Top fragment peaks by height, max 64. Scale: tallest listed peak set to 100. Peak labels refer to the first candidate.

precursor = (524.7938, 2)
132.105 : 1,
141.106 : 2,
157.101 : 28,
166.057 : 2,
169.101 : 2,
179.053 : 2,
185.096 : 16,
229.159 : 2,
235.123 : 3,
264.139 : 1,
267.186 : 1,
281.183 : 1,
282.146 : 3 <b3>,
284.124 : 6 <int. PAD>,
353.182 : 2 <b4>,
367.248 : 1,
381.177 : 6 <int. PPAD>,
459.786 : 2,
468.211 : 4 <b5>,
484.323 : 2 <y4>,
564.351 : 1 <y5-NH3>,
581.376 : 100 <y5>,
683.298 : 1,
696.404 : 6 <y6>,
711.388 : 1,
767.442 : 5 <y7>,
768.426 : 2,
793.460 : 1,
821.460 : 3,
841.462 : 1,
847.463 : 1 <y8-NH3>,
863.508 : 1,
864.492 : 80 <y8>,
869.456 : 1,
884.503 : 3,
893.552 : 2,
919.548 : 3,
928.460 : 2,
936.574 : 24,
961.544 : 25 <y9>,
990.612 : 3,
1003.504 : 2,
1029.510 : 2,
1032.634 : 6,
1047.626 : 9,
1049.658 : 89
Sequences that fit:
1) SPPADPPRVL	99%
Molecular formula: C47H77N13O14
Calculated monoisotopic mass: 1047.5713 Da
Mass error: +1.7 ppm
Bonds covered: 6 of 9
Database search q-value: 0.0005
Measured neutral mass: 1047.573 Da
Residues the ladder does not order: P7-L10

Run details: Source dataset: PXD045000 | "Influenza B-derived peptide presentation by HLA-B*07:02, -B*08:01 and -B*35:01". The analysed material came from Homo sapiens. The experiment did not involve protease digestion of the sample. MS instrument: Q Exactive.